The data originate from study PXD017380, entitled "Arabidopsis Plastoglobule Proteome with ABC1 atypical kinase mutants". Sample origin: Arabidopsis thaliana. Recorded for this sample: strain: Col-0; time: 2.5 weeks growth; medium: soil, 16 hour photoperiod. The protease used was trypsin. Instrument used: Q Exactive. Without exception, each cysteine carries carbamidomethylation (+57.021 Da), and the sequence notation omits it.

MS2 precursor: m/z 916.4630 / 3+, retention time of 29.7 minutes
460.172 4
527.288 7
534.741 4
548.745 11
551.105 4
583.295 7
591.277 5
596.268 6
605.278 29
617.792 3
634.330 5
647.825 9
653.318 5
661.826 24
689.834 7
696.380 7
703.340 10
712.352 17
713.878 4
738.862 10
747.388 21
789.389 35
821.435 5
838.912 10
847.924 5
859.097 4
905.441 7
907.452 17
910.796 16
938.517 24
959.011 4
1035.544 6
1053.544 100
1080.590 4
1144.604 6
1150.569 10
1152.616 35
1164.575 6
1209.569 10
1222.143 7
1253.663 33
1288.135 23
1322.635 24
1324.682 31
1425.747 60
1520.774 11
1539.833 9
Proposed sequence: TADGDEGGKHQLITATVN(+0.98)GGKLYICK 99%
Mods: deamidation on N18
Elemental formula: C117H191N33O41S
Backbone bonds with an ion: 14 of 25
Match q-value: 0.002
Precursor neutral mass: 2746.367 Da
Stretches of unproven order: T1-A2, D3-D5, E6-K9, H10-Q11, G19-K21, I24-K26
Labelled peaks: 460.172 b5, 548.745 b11++, 583.295 y4, 596.268 b12-H2O++, 605.278 b12++, 653.318 b13-NH3++, 661.826 b13++, 696.380 y5, 703.340 b14-H2O++, 712.352 b14++, 738.862 b15-H2O++, 789.389 b16-H2O++, 838.912 b17-H2O++, 847.924 b17++, 859.097 y24+++, 905.441 b18++, 910.796 parent-NH3+++, 938.517 y8, 959.011 y17++, 1053.544 y9, 1144.604 y21++, 1152.616 y10, 1164.575 b23++, 1209.569 b12, 1253.663 y11, 1288.135 y24++, 1322.635 b13, 1324.682 y12, 1425.747 y13